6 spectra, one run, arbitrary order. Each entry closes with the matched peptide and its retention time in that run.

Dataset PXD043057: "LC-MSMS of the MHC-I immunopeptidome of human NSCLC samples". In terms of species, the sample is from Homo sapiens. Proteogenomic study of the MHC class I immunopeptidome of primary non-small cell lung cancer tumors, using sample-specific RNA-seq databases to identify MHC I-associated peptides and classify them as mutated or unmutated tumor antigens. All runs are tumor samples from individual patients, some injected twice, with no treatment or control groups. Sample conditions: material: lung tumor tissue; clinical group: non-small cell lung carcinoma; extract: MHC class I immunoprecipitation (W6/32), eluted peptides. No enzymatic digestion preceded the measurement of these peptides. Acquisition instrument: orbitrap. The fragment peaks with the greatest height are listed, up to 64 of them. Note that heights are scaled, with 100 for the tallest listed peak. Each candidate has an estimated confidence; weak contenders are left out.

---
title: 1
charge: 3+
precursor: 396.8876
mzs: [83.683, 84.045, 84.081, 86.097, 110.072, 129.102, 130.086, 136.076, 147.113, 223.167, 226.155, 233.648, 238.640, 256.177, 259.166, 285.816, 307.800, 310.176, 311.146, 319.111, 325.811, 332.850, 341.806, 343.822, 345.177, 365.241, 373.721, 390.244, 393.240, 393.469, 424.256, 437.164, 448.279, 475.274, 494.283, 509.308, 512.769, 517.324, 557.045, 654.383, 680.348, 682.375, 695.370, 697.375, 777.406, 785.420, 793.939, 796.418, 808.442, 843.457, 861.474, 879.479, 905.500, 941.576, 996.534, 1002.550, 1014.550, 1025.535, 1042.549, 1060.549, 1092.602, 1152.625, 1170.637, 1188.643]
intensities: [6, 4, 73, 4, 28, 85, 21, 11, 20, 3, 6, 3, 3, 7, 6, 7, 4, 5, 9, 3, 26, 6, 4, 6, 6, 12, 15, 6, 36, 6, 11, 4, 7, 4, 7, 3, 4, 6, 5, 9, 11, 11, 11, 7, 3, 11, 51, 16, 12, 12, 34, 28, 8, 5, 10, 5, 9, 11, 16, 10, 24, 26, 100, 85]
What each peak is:
mz,ion
147.113,y1+ +K
310.176,y2+ +Y
509.308,y4+ +KA
695.370,y6+ +GE
796.418,y7+ +T
256.177,b2+ +RV
393.240,b3+ +H
494.283,b4+ +T
680.348,b6+ +GE
808.442,b7+ +K
879.479,b8+ +A
1042.549,b9+ +Y
129.102,y1-H2O+
130.086,y1-NH3+
238.640,b4-H2O++
861.474,b8-H2O+
512.769,b9-H2O++
365.241,a3+
1014.550,a9+
1188.643,precursor+
84.045,imm(E-H2O)
84.081,imm(K-NH3)
110.072,imm(H)
136.076,imm(Y)
Likeliest peptide: RVHTGEKAYK
P(correct): 0.99
tR = 13.2 min

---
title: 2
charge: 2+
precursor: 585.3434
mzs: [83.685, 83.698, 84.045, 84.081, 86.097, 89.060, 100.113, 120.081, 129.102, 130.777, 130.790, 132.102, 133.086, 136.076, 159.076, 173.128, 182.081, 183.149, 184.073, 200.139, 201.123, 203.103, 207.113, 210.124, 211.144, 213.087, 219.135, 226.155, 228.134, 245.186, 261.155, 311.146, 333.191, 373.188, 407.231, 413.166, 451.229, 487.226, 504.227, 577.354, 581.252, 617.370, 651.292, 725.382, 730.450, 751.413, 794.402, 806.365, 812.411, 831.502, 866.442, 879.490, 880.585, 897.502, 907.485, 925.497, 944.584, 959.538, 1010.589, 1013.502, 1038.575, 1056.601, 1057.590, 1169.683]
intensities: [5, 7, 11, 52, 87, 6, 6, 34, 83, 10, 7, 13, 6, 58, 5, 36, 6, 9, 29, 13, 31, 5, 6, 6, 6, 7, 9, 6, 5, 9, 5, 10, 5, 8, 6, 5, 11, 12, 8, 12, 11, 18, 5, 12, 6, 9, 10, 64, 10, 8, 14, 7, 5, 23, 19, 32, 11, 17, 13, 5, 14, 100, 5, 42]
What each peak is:
mz,ion
132.102,y1+ +L
245.186,y2+ +L
959.538,y9+
1056.601,y10+ +P
211.144,b2+ +IP
725.382,b7+
925.497,b9+ +LS
1038.575,b10+ +L
907.485,b9-H2O+
183.149,a2+
897.502,a9+
1010.589,a10+
1169.683,precursor+
413.166,internal-PDEA
84.045,imm(E-H2O)
84.081,imm(K-NH3)
86.097,imm(L/I)
Likeliest peptide: IPDEAKALSLL
P(correct): 0.90
Other possibilities: LPKEDQTLLI, probability 0.05
tR = 79.1 min

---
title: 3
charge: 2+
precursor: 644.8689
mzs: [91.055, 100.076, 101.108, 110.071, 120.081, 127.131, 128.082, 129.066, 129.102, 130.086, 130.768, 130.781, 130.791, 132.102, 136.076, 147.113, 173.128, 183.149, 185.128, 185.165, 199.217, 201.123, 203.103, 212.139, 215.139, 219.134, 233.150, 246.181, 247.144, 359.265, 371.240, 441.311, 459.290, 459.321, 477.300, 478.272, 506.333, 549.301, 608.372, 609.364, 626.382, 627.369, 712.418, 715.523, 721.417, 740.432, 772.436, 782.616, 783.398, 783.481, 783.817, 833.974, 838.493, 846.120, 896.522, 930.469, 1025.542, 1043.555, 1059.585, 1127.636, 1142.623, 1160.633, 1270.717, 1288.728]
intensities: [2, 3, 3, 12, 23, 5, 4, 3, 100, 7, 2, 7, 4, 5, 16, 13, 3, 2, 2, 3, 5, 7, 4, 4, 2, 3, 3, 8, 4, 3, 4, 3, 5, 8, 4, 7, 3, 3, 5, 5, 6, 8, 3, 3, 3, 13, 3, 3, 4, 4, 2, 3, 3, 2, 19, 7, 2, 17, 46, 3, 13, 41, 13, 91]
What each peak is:
mz,ion
147.113,y1+ +K
246.181,y2+ +V
359.265,y3+ +L
506.333,y4+ +F
740.432,y6+ +SF
896.522,y8+ +GV
1059.585,y9+ +Y
1160.633,y10+ +T
549.301,b5+
783.398,b7+ +SF
930.469,b8+ +F
1043.555,b9+ +L
1142.623,b10+ +V
129.102,y1-H2O+
130.086,y1-NH3+
212.139,b2-H2O+
1025.542,b9-H2O+
101.108,a1+
1288.728,precursor+
120.081,imm(F)
136.076,imm(Y)
Likeliest peptide: KTYGVSFFLVK
P(correct): 0.99
tR = 76.8 min

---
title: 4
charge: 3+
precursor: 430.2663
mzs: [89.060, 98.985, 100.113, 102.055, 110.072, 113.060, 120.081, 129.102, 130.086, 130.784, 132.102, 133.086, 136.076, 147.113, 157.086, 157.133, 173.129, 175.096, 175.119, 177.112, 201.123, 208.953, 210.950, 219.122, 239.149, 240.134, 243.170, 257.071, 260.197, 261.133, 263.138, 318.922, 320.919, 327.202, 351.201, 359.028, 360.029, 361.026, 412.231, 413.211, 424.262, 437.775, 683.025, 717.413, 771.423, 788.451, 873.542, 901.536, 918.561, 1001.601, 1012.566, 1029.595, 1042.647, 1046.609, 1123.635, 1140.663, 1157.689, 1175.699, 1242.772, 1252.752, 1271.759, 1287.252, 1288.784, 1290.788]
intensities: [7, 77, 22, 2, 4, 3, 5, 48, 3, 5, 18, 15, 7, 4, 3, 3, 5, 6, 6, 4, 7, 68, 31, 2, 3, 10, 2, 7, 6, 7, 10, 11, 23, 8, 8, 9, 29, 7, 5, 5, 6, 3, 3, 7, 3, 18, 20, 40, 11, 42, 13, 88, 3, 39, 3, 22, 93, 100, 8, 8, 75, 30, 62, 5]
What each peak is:
mz,ion
132.102,y1+ +L
260.197,y2+ +K
717.413,b5+
788.451,b6+ +A
901.536,b7+ +L
1029.595,b8+ +Q
1157.689,b9+ +K
243.170,y2-NH3+
771.423,b6-NH3+
1012.566,b8-NH3+
1140.663,b9-NH3+
873.542,a7+
1001.601,a8+
424.262,precursor-H2O+++
1288.784,precursor+
136.076,imm(Y)
Likeliest peptide: RLYQRALQKL
P(correct): 0.99
tR = 45.6 min

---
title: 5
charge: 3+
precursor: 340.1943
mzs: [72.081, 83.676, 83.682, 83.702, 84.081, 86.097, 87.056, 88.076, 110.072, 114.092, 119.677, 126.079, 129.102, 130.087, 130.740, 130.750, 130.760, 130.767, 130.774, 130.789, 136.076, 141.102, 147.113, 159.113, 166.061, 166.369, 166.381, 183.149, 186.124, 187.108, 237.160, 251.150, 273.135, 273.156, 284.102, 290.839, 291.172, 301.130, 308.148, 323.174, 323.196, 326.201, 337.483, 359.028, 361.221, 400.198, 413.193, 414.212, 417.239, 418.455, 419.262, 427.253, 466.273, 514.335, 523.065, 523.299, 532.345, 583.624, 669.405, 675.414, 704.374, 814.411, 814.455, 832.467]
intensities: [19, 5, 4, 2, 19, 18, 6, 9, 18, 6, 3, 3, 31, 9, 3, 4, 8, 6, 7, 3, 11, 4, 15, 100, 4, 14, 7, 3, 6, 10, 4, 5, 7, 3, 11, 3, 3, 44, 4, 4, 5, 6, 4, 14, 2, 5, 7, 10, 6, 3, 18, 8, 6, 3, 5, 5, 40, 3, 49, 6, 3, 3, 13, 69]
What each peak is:
mz,ion
147.113,y1+ +K
419.262,y4+ +SGK
532.345,y5+ +I
669.405,y6+ +H
832.467,y7+ +Y
466.273,y8++ +V
187.108,b2+ +SV
129.102,y1-H2O+
130.087,y1-NH3+
514.335,y5-H2O+
326.201,y6-H2O++
814.455,y7-H2O+
159.113,a2+
186.124,internal-GK
251.150,internal-HI
273.135,internal-YH-CO
273.156,internal-SGK
301.130,internal-YH
400.198,internal-VYH
414.212,internal-YHI
72.081,imm(V)
84.081,imm(K-NH3)
86.097,imm(L/I)
110.072,imm(H)
136.076,imm(Y)
Likeliest peptide: SVYHISGKK
P(correct): 0.99
tR = 23.1 min

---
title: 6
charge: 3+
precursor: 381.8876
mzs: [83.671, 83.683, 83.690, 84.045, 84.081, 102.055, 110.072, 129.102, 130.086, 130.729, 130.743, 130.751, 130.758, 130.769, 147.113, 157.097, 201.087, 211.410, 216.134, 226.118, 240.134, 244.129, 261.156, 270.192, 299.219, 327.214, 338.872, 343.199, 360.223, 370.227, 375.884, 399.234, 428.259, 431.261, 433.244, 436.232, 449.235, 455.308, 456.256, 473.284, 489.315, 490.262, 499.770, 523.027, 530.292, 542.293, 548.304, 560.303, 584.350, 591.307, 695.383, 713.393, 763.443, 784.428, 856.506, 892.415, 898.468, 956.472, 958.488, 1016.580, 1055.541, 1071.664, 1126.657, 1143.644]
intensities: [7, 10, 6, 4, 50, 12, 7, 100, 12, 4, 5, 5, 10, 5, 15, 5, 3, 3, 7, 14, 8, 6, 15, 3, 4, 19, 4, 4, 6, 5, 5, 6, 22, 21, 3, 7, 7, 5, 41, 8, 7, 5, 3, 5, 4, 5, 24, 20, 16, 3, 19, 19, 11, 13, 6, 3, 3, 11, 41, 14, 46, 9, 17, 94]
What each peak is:
mz,ion
147.113,y1+ +K
261.156,y2+ +N
360.223,y3+ +V
431.261,y4+ +A
216.134,y4++
560.303,y5+ +E
327.214,b3+ +RVA
456.256,b4+ +E
584.350,b5+ +K
713.393,b6+ +E
784.428,b7+ +A
129.102,y1-H2O+
130.086,y1-NH3+
244.129,y2-NH3+
343.199,y3-NH3+
542.293,y5-H2O+
436.232,y8-NH3++
695.383,b6-H2O+
433.244,b8-H2O++
299.219,a3+
428.259,a4+
375.884,precursor-H2O+++
1143.644,precursor+
84.045,imm(E-H2O)
84.081,imm(K-NH3)
102.055,imm(E)
Likeliest peptide: RVAEKEAVNK
P(correct): 0.99
tR = 14.1 min